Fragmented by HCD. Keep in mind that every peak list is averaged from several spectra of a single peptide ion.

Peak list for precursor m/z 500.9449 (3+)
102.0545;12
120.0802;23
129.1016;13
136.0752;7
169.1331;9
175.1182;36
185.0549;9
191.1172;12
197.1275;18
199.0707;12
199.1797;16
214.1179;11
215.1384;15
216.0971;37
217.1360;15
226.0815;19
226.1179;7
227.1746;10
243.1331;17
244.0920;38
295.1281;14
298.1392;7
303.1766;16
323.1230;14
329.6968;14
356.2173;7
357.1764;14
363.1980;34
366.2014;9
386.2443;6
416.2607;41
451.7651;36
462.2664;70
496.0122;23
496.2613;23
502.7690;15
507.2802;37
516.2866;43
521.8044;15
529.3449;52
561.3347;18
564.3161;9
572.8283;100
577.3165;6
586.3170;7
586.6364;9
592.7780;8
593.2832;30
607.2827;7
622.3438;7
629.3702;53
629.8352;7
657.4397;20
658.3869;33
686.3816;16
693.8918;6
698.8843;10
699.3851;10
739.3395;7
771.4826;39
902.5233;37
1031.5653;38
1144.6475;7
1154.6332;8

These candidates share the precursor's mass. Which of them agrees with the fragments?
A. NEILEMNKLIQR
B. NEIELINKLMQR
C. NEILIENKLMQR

NEILEMNKLIQR, candidate A.

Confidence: 0.99
Peaks accounted for: E immonium (102.0545) | y1 (175.1182) | internal IL-CO (199.1797) | internal EI-CO (215.1384) | a2 (216.0971) | b2-H2O (226.0815) | internal IL (227.1746) | internal EI (243.1331) | b2 (244.0920) | y2 (303.1766) | internal EIL (356.2173) | b3 (357.1764) | y6^2+ (386.2443) | y3 (416.2607) | y7^2+ (451.7651) | y8-H2O^2+ (507.2802) | y8^2+ (516.2866) | y4 (529.3449) | y9-NH3^2+ (564.3161) | y9^2+ (572.8283) | y10^2+ (629.3702) | y5 (657.4397) | y11^2+ (693.8918) | y6 (771.4826) | y7 (902.5233) | y8 (1031.5653) | y9 (1144.6475)